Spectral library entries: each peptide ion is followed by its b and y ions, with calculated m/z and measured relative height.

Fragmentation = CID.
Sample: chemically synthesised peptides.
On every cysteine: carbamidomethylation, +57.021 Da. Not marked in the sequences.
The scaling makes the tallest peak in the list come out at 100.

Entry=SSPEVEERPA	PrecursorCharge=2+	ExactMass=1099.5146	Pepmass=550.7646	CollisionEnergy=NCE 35
m/z, intensità, assegnazione
187.108, 4, y2
343.209, 2, y3
401.167, 1, b4
415.206, 3, y7^2
457.714, 2, b8^2
463.733, 100, y8^2
472.251, 4, y4
500.235, 5, b5
506.241, 2, b9^2
507.249, 1, y9^2
601.294, 7, y5
629.278, 1, b6
700.362, 2, y6
758.320, 2, b7
829.405, 2, y7
914.421, 14, b8
926.458, 4, y8

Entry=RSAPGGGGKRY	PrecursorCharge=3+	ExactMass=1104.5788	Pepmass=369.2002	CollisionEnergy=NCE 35
m/z, intensità, assegnazione
206.619, 1, b4^2
235.130, 2, b5^2
262.153, 5, y4^2
263.640, 7, b6^2
290.664, 24, y5^2
292.151, 3, b7^2
315.178, 100, b3
319.174, 16, y6^2
338.182, 3, y2
396.212, 12, y8^2
431.730, 2, y9^2
466.277, 3, y3
469.252, 12, b5
475.246, 2, y10^2
523.299, 5, y4
526.273, 6, b6
580.320, 4, y5
583.295, 1, b7
637.342, 4, y6
694.363, 6, y7
791.416, 1, y8

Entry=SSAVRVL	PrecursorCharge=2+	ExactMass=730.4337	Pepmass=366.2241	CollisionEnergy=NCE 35
m/z, intensità, assegnazione
132.102, 13, y1
175.071, 36, b2
231.170, 4, y2
246.108, 9, b3
279.192, 9, y5^2
300.677, 18, b6^2
322.708, 7, y6^2
345.177, 15, b4
387.271, 24, y3
486.340, 38, y4
501.278, 5, b5
557.377, 100, y5
600.346, 18, b6
644.409, 2, y6

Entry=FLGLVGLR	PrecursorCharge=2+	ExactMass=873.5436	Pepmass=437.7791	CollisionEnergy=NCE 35
m/z, intensità, assegnazione
175.119, 2, y1
261.160, 30, b2
288.203, 2, y2
318.181, 8, b3
345.224, 20, y3
431.265, 3, b4
444.293, 24, y4
530.334, 13, b5
557.377, 4, y5
614.398, 100, y6
700.439, 1, b7
727.482, 3, y7

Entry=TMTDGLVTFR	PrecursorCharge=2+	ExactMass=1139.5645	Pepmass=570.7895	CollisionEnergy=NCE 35
m/z, intensità, assegnazione
233.095, 18, b2
322.187, 7, y2
334.143, 5, b3
423.235, 30, y3
449.170, 7, b4
454.745, 8, y8^2
506.192, 2, b5
520.266, 7, y9^2
522.303, 33, y4
619.276, 10, b6
635.388, 7, y5
692.409, 16, y6
718.344, 13, b7
807.436, 20, y7
819.392, 3, b8
908.484, 100, y8